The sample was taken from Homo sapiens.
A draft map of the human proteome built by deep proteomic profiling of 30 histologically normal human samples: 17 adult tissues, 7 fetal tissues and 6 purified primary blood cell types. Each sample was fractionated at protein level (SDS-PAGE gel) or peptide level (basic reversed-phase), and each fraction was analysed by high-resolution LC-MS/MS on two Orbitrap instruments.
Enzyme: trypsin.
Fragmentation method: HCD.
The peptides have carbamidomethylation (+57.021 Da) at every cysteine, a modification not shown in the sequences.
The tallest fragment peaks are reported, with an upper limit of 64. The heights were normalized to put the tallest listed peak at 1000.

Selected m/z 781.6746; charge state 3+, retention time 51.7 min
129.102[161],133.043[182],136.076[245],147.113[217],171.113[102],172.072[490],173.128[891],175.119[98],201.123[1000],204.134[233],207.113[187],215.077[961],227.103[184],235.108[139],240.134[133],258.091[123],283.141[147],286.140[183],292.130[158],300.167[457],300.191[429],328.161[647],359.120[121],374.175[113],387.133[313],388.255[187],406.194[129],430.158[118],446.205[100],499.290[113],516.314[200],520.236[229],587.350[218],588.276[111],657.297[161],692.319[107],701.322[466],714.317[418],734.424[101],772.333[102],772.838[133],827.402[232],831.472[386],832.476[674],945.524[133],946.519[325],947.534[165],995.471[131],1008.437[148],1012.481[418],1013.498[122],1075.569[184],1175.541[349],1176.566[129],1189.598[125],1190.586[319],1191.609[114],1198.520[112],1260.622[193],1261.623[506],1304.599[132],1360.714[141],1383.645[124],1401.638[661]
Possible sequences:
* (carb)-GNLYSFGCPEYGQLGHNSDGK [confident]
Molecular formula: C100H143N29O35S; Precursor error: -0.1 ppm; Protein: Protein RCC2 (RCC2, Q9P258); Species: Homo sapiens; Precursor neutral mass: 2342.002 Da
Assignments:
129.102[161] = y1-H2O,133.043[182] = C(cam) immonium,136.076[245] = Y immonium,147.113[217] = y1,171.113[102] = internal LG,172.072[490] = unknown,173.128[891] = unknown,175.119[98] = unknown,201.123[1000] = unknown,204.134[233] = y2,207.113[187] = internal SF-CO,215.077[961] = b2,227.103[184] = internal PE,235.108[139] = internal SF,240.134[133] = unknown,258.091[123] = internal CP,283.141[147] = unknown,286.140[183] = unknown,292.130[158] = internal SFG,300.167[457] = a3,300.191[429] = unknown,328.161[647] = b3,359.120[121] = unknown,374.175[113] = unknown,387.133[313] = internal CPE,388.255[187] = unknown,406.194[129] = y4,430.158[118] = unknown,446.205[100] = unknown,499.290[113] = unknown,516.314[200] = unknown,520.236[229] = y5,587.350[218] = unknown,588.276[111] = y11²⁺,657.297[161] = y6,692.319[107] = y13-H2O²⁺,701.322[466] = y13²⁺,714.317[418] = y7,734.424[101] = unknown,772.333[102] = y14-H2O²⁺,772.838[133] = y14-H2O²⁺ M+1,827.402[232] = y8,831.472[386] = unknown,832.476[674] = unknown,945.524[133] = unknown,946.519[325] = unknown,947.534[165] = unknown,995.471[131] = unknown,1008.437[148] = y18²⁺,1012.481[418] = y10,1013.498[122] = unknown,1075.569[184] = unknown,1175.541[349] = y11,1176.566[129] = unknown,1189.598[125] = unknown,1190.586[319] = unknown,1191.609[114] = unknown,1198.520[112] = unknown,1260.622[193] = unknown,1261.623[506] = unknown,1304.599[132] = y12,1360.714[141] = unknown,1383.645[124] = unknown,1401.638[661] = y13
Apparently also in the isolation window: SLVADENPFAQGALK, 2+, precursor 780.40. Ions: 201.123 b2, 300.191 b3, 388.255 y4, 516.314 y5, 587.350 y6, 734.424 y7, 831.472 y8, 1260.622 y12